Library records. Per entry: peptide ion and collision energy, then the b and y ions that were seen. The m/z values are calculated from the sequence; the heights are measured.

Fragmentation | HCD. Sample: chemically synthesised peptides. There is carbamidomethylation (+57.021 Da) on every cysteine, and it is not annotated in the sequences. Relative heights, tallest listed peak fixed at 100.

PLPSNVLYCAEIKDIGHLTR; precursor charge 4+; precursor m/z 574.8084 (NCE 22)
211.14 26 b2
263.66 1 y4++
276.17 1 y2
292.17 1 y5++
348.71 6 y6++
351.55 1 y9+++
389.25 1 y3
395.23 1 b4
406.22 1 y7++
418.24 1 y11+++
470.27 1 y8++
471.58 1 y12+++
525.94 4 y13+++
526.81 1 y9++
563.63 2 y14+++
583.33 1 y5
591.34 2 y10++
596.65 1 y15+++
608.34 5 b6
626.85 3 y11++
634.67 1 y16+++
636.66 1 b17+++
663.68 2 y17+++
674.36 1 b18+++
696.03 100 y18+++
706.87 4 y12++
721.42 2 b7
733.72 2 y19+++
788.40 8 y13++
800.91 2 b14++
811.44 1 y7
844.94 4 y14++
894.48 1 y15++
951.50 1 y16++
995.01 1 y17++

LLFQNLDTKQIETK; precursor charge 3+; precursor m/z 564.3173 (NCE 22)
147.11 1 y1
227.18 16 b2
248.16 2 y2
309.68 1 y5++
373.72 1 y6++
374.24 1 b3
377.20 1 y3
424.25 5 y7++
481.76 1 y8++
490.29 1 y4
502.30 1 b4
538.30 1 y9++
595.32 3 y10++
601.33 1 b10++
616.35 1 b5
618.35 1 y5
657.87 1 b11++
659.35 8 y11++
722.40 1 b12++
729.43 1 b6
732.89 100 y12++
746.44 1 y6
789.43 13 y13++
844.46 1 b7
847.49 1 y7
962.52 1 y8
1075.60 1 y9
1189.64 1 y10

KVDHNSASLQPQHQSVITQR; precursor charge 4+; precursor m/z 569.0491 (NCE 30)
175.12 5 y1
240.63 1 b4++
297.65 10 b5++
303.18 2 y2
341.17 21 b6++
343.20 1 b3
376.69 15 b7++
398.55 4 y10+++
404.23 15 y3
420.20 15 b8++
476.75 10 b9++
480.26 13 b4
481.58 1 b13+++
484.77 23 y8++
517.31 17 y4
524.26 1 b14+++
540.78 14 b10++
548.80 4 y9++
597.32 100 y10++
616.38 8 y5
644.33 8 y17+++
653.33 28 b12++
661.35 7 y11++
681.33 2 b6
682.68 3 y18+++
703.41 25 y6
715.70 8 y19+++
717.89 9 y12++
752.37 6 b7
761.41 37 y13++
796.93 15 y14++
831.47 21 y7
839.40 11 b8
840.44 13 y15++
878.94 1 b16++
897.47 3 y16++
935.48 4 b17++
952.48 10 b9
968.53 15 y8
1080.54 5 b10
1096.59 2 y9
1193.64 11 y10

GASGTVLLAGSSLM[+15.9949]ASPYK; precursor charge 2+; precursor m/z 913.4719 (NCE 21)
147.11 3 y1
273.12 1 b4
374.17 4 b5
407.23 41 y3
473.24 15 b6
494.26 17 y4
565.30 9 y5
586.32 21 b7
620.82 1 y12++
677.36 1 y13++
699.40 33 b8
712.33 8 y6
726.89 1 y14++
770.44 45 b9
777.42 1 y15++
825.42 9 y7
827.46 13 b10
849.44 3 y17++
912.45 17 y8
914.49 7 b11
999.48 23 y9
1001.53 2 b12
1056.50 100 y10
1114.61 2 b13
1127.54 74 y11
1240.62 37 y12
1261.65 4 b14
1332.68 9 b15
1353.71 32 y13
1419.71 17 b16
1452.78 6 y14
1553.82 1 y15
1679.83 2 b18

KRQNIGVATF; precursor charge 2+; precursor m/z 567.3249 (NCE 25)
166.09 18 y1
267.13 49 y2
285.20 3 b2
320.70 1 b5++
338.17 13 y3
349.21 3 b6++
398.74 25 b7++
413.26 1 b3
434.26 55 b8++
484.79 100 b9++
494.26 5 y5
527.30 4 b4
607.34 2 y6
640.39 18 b5
697.41 7 b6
721.39 1 y7
796.48 46 b7
849.45 1 y8
867.52 49 b8
968.56 7 b9
1005.55 4 y9

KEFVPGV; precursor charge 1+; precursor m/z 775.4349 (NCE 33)
118.09 1 y1
175.11 1 y2
258.14 59 b2
272.16 72 y3
371.23 12 y4
405.21 24 b3
504.28 100 b4
601.33 2 b5
658.36 2 b6

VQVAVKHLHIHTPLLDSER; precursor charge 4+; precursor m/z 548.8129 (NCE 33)
175.12 25 y1
228.13 65 b2
304.16 3 y2
327.20 6 b3
391.19 37 y3
398.24 4 b4
415.22 34 y7++
465.75 3 y8++
506.22 50 y4
523.28 4 y13+++
534.28 5 y9++
619.30 68 y5
622.68 10 y16+++
631.88 4 b11++
655.71 18 y17+++
659.35 4 y11++
682.40 15 b12++
698.39 5 y18+++
715.89 5 y12++
732.39 22 y6
784.42 17 y13++
829.44 100 y7
898.00 5 y15++
930.49 18 y8
933.52 5 y16++
1067.55 18 y9
1180.63 4 y10

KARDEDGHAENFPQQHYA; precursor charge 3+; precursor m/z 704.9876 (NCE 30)
253.12 21 y2
356.24 2 b3
358.17 1 b6++
372.18 8 y6++
386.68 1 b7++
390.18 35 y3
445.71 2 y7++
455.21 71 b8++
471.27 7 b4
490.73 67 b9++
518.24 7 y4
555.25 55 b10++
602.77 1 y10++
612.27 71 b11++
646.29 4 y5
671.30 3 y11++
685.81 100 b12++
699.81 23 y12++
715.34 40 b6
734.33 9 b13++
743.35 67 y6
757.33 1 y13++
772.36 9 b7
798.36 32 b14++
821.85 1 y14++
862.39 70 b15++
890.42 12 y7
909.42 12 b8
930.92 14 b16++
980.45 2 b9
1004.46 12 y8
1109.50 2 b10
1133.50 9 y9
1204.54 8 y10
1223.54 2 b11

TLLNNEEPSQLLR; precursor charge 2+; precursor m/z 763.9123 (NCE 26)
175.12 11 y1
215.14 47 b2
288.20 8 y2
328.22 12 b3
357.22 1 y6++
401.29 8 y3
442.27 6 b4
529.35 3 y4
543.28 2 y9++
556.31 5 b5
600.30 5 y10++
616.38 4 y5
656.85 26 y11++
685.35 6 b6
713.43 100 y6
814.39 6 b7
842.47 47 y7
911.45 1 b8
971.52 25 y8
998.48 1 b9
1085.56 26 y9
1126.54 1 b10
1199.60 40 y10
1239.62 1 b11
1312.69 17 y11
1352.71 1 b12

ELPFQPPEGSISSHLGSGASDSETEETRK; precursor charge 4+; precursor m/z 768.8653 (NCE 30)
147.11 12 y1
243.13 12 b2
404.26 8 y3
490.24 5 y8++
533.30 8 y4
662.35 11 y5
712.33 5 y21+++
727.32 12 y14++
755.35 10 y22+++
763.39 23 y6
783.87 12 y15++
787.70 19 y23+++
820.05 100 y24+++
852.40 7 y16++
892.44 18 y7
939.43 11 y18++
946.46 5 b19++
979.47 17 y8
995.48 5 b9
995.97 7 y19++
1068.00 10 y21++
1094.50 8 y9
1132.52 6 y22++
1181.04 13 y23++
1181.53 33 y10
1229.57 16 y24++
1252.57 6 y11
1309.59 9 y12
1453.64 19 y14

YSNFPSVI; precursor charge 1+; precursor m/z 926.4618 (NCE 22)
231.17 2 y2
318.20 1 y3
365.15 10 b3
415.26 100 y4
512.21 22 b4
562.32 13 y5
609.27 5 b5
676.37 5 y6
696.30 5 b6
763.40 1 y7
795.37 31 b7

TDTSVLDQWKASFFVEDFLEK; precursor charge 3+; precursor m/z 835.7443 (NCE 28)
147.11 7 y1
217.08 69 b2
276.16 8 y2
318.13 24 b3
389.24 10 y3
405.16 9 b4
440.23 4 y7++
504.23 14 b5
513.76 3 y8++
536.31 11 y4
587.29 5 y9++
587.79 6 b10++
617.31 6 b6
623.31 5 b11++
651.33 13 y5
666.83 6 b12++
730.38 13 y12++
732.34 5 b7
740.36 4 b13++
780.38 40 y6
823.42 14 y13++
860.40 4 b8
879.45 58 y7
887.45 10 y14++
944.96 47 y15++
1001.50 100 y16++
1026.51 49 y8
1046.48 5 b9
1051.04 42 y17++
1094.55 45 y18++
1145.08 59 y19++
1173.58 19 y9
1174.57 11 b10
1202.59 10 y20++
1245.61 4 b11
1260.61 19 y10
1331.65 20 y11
1332.64 21 b12
1459.75 5 y12

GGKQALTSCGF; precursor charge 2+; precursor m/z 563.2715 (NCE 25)
166.09 72 y1
223.11 64 y2
243.15 9 b3
371.20 15 b4
383.14 68 y3
442.24 33 b5
452.22 7 b9++
470.17 44 y4
480.73 44 b10++
555.32 100 b6
571.22 74 y5
656.37 54 b7
684.30 27 y6
743.40 25 b8
755.34 7 y7
883.40 84 y8
903.44 34 b9
960.46 34 b10

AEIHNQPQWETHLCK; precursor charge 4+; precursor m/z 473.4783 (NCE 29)
147.11 68 y1
201.09 65 b2
226.12 63 b4++
279.15 31 y4++
307.14 66 y2
329.67 35 y5++
400.19 62 y9+++
420.23 43 y3
451.23 27 b4
487.23 48 y7++
526.58 26 y12+++
557.29 35 y4
564.28 40 y13+++
565.27 34 b5
599.79 80 y9++
658.33 81 y5
693.33 56 b6
787.38 51 y6
790.38 9 b7
973.46 100 y7
1198.57 12 y9